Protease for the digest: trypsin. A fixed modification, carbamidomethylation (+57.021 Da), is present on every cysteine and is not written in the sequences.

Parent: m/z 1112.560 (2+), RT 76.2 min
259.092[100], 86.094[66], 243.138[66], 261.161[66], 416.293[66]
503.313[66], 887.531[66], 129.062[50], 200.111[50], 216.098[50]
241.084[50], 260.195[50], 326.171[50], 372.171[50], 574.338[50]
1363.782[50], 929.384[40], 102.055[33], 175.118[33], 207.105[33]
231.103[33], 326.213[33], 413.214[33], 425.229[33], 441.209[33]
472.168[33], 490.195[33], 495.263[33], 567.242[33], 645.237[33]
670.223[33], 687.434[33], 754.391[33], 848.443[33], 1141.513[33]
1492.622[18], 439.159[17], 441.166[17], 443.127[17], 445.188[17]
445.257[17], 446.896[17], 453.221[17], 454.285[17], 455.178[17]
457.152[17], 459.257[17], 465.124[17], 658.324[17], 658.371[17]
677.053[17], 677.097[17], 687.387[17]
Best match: EELEEACSELFSLIASGVIK - very likely
PTMs: only the fixed ones
Chemical formula: C97H158N22O35S
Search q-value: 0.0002
Precursor neutral mass: 2223.105 Da
Residues the ladder does not order: E4-C7, S8-F11, S12-L13, G17-V18, I19-K20
What each peak is: 86.094 imm L/I; 102.055 a1+; 216.098 internal ASG; 231.103 a2+; 241.084 b2-H2O+; 259.092 b2+; 260.195 y2+; 372.171 b3+; 416.293 y4+; 490.195 internal CSEL; 503.313 y5+; 574.338 y6+; 687.434 y7+; 887.531 y9+; 1363.782 y13+